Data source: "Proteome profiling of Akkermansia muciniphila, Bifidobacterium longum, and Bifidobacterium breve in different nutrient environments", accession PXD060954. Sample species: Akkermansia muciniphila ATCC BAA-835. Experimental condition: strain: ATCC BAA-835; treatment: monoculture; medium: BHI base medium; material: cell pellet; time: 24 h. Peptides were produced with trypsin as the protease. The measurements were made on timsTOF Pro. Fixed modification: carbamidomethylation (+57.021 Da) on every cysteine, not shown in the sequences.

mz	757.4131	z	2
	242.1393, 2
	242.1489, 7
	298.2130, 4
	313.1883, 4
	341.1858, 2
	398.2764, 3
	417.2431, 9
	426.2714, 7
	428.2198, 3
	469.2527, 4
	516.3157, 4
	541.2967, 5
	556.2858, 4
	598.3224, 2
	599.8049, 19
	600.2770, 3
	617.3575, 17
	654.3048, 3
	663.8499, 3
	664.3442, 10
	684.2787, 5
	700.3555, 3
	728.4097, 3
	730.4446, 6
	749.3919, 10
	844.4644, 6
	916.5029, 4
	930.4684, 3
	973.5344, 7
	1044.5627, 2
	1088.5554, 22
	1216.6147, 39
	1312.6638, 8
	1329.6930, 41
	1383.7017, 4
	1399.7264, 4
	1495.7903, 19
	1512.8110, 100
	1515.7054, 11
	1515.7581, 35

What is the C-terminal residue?
That is lysine (K).

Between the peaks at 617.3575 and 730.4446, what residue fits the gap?
The interval measures 113.0871 and matches leucine or isoleucine (L/I), residue mass 113.0841.

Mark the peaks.
  417.2431 y4
  516.3157 y5 +V
  617.3575 y6 +T
  730.4446 y7 +L
  916.5029 y9 +AD
  973.5344 y10 +G
  1088.5554 y11 +N(deam)
  1216.6147 y12 +Q
  1329.6930 y13 +L
  298.2130 b3 +LAL
  426.2714 b4 +Q
  541.2967 b5 +N(deam)
  598.3224 b6 +G
  599.8049 y12-H2O 2+
  1312.6638 y13-NH3
  1383.7017 y14-NH3
  398.2764 a4
  242.1489 LQ internal
  313.1883 ALQ internal

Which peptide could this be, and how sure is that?
LALQN(deam)GADLTVGNVK
Probability: 0.99